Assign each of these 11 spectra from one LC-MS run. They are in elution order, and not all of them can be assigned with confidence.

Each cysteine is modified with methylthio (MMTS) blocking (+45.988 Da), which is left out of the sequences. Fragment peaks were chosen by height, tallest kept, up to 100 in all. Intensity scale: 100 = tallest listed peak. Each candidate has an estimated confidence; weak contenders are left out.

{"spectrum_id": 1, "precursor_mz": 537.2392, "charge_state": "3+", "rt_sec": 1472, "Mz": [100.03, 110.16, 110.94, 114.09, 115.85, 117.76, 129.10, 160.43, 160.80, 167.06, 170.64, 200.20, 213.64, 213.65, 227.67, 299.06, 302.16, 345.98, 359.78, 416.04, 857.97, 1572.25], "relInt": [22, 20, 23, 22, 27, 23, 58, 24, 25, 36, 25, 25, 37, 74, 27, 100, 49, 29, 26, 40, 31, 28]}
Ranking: unidentified
Precursor neutral mass: 1608.696 Da

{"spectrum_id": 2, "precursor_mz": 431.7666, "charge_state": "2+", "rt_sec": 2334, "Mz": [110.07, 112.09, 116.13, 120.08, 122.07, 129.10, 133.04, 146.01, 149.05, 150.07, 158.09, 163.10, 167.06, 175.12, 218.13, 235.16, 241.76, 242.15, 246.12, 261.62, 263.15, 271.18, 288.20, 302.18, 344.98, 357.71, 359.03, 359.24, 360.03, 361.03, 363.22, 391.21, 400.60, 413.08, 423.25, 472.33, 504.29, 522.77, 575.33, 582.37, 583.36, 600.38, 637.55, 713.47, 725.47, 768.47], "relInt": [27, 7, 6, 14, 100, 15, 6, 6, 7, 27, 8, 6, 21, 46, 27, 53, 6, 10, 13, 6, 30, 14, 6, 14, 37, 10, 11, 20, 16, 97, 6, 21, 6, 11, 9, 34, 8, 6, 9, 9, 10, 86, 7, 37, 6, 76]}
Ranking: {"SRFLALR": 0.65}
Precursor neutral mass: 861.519 Da
Peaks accounted for:
m/z 112.09: immonium R-NH3
m/z 120.08: immonium F
m/z 158.09: y1-NH3
m/z 175.12: y1
m/z 271.18: y2-NH3
m/z 288.20: y2
m/z 359.24: y3
m/z 363.22: a3
m/z 391.21: b3
m/z 423.25: p-NH3++
m/z 472.33: y4
m/z 504.29: b4
m/z 575.33: b5

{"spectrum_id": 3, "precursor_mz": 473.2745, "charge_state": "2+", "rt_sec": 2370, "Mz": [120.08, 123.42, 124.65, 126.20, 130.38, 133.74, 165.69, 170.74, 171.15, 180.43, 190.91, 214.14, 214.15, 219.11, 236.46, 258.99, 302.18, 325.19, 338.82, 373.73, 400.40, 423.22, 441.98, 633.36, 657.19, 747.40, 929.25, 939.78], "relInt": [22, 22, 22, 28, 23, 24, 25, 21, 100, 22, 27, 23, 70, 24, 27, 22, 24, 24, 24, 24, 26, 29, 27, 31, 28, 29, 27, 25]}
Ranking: {"VVNPLFEK": 0.65}
Precursor neutral mass: 944.534 Da
Peaks accounted for:
m/z 120.08: immonium F
m/z 171.15: a2
m/z 325.19: int. NPL
m/z 423.22: y3
m/z 633.36: y5
m/z 747.40: y6

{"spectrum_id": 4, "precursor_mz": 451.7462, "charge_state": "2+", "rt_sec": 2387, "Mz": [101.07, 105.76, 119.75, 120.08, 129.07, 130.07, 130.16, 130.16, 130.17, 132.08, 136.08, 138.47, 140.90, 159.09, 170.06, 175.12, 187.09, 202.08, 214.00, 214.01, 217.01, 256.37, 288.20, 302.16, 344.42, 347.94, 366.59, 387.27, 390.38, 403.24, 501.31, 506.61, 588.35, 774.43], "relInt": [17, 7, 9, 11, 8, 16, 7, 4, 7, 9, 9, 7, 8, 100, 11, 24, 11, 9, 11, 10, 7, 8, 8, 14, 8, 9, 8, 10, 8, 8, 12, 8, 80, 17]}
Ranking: {"GAWSNVLR": 0.95}
Precursor mass error: +0.9 ppm; Bonds covered: 6 of 7; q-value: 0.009; Precursor neutral mass: 901.478 Da; Residues the ladder does not order: G1-A2
Peaks accounted for:
m/z 101.07: a2
m/z 129.07: b2
m/z 159.09: immonium W
m/z 175.12: y1
m/z 202.08: int. SN
m/z 288.20: y2
m/z 387.27: y3
m/z 501.31: y4
m/z 588.35: y5
m/z 774.43: y6

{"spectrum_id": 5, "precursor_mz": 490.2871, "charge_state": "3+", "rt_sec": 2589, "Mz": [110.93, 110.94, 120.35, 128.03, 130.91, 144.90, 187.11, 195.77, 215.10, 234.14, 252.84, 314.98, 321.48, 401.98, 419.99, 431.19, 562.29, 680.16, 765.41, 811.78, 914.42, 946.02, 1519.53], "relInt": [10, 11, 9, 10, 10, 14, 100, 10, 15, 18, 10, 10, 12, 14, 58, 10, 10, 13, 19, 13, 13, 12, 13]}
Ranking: unassigned
Precursor neutral mass: 1467.839 Da

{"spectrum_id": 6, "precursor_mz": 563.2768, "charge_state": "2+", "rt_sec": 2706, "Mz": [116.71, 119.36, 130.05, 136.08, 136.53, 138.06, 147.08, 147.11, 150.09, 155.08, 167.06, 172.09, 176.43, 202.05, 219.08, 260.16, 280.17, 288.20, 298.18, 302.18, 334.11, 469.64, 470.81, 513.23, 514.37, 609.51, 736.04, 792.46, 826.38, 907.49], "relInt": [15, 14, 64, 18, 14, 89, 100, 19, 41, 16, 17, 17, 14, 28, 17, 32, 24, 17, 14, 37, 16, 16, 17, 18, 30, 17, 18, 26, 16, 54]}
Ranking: unidentified
Precursor neutral mass: 1124.539 Da

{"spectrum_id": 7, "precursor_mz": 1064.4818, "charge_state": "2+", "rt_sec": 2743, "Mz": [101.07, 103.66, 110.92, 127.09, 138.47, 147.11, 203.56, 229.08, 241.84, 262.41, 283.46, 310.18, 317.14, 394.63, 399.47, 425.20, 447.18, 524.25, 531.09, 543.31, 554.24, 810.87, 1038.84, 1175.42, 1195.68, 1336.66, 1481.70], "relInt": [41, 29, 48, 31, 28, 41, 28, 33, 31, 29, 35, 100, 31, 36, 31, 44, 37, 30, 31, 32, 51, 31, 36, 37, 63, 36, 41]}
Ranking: {"TSQNSELNNMQDLVEDYK": 0.90}
Precursor mass error: +3.0 ppm; Bonds covered: 6 of 17; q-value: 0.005; Precursor neutral mass: 2126.949 Da; Residues the ladder does not order: T1-Q3, N4-E6, L7-V14
Peaks accounted for:
m/z 101.07: immonium Q
m/z 147.11: y1
m/z 310.18: y2
m/z 317.14: b3
m/z 425.20: y3
m/z 554.24: y4
m/z 1481.70: y12

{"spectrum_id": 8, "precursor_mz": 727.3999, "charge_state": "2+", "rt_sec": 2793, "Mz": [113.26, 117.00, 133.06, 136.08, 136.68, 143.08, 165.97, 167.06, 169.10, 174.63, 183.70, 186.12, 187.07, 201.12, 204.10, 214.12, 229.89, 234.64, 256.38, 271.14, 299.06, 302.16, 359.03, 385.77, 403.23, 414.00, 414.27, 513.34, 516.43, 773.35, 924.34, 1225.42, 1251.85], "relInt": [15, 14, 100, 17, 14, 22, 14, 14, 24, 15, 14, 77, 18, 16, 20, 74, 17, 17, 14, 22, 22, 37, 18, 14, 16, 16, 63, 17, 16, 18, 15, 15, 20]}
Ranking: {"NVGLDIEAEVPAVK": 0.80}
Precursor neutral mass: 1452.785 Da
Peaks accounted for:
m/z 186.12: a2
m/z 214.12: b2
m/z 271.14: b3
m/z 414.27: y4
m/z 513.34: y5

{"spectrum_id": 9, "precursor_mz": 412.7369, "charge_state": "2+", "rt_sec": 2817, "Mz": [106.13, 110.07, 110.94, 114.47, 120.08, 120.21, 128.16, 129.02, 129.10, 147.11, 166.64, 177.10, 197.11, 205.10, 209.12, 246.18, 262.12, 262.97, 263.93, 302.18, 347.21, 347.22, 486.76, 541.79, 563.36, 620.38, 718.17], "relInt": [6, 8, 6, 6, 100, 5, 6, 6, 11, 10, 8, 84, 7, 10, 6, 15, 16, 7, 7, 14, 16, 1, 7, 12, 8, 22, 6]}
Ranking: {"GFGFGLVK": 0.60}
Precursor neutral mass: 823.459 Da
Peaks accounted for:
m/z 120.08: immonium F
m/z 129.10: y1-H2O
m/z 147.11: y1
m/z 177.10: a2
m/z 205.10: b2
m/z 246.18: y2
m/z 262.12: b3
m/z 302.18: y6-NH3++
m/z 563.36: y5
m/z 620.38: y6

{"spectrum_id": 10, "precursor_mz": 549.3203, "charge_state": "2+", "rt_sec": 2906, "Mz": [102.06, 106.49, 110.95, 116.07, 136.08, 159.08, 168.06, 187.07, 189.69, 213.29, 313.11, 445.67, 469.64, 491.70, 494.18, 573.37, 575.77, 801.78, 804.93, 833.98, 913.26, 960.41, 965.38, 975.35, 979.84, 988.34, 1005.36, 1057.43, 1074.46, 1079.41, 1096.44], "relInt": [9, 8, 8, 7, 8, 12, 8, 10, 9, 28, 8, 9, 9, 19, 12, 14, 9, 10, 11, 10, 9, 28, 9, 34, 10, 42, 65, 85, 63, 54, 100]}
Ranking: no peptide assigned
Precursor neutral mass: 1096.626 Da

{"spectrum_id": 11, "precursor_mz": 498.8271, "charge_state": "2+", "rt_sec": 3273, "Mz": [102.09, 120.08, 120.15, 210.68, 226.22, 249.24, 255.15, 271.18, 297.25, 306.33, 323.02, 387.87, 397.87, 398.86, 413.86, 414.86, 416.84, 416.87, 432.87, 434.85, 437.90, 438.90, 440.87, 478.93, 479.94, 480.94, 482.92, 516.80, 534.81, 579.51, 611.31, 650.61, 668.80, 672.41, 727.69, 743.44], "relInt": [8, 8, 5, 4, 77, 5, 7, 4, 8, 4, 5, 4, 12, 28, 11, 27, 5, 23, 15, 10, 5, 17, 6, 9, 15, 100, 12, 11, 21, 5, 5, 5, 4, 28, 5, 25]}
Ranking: no confident match
Precursor neutral mass: 995.640 Da

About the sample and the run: Source species: Mus musculus. Atlas of the normal mouse pancreas matrisome, built to inform a synthetic 3D matrix for pancreatic ductal adenocarcinoma organoids. Extracellular matrix proteins from normal pancreata of 10 C57BL/6 mice were profiled by label-free LC-MS/MS. The sample: strain: C57BL/6; material: pancreas; health: normal; extract: extracellular matrix proteins. The protein sample was treated with trypsin for digestion. The measurements were made on Q Exactive HF-X.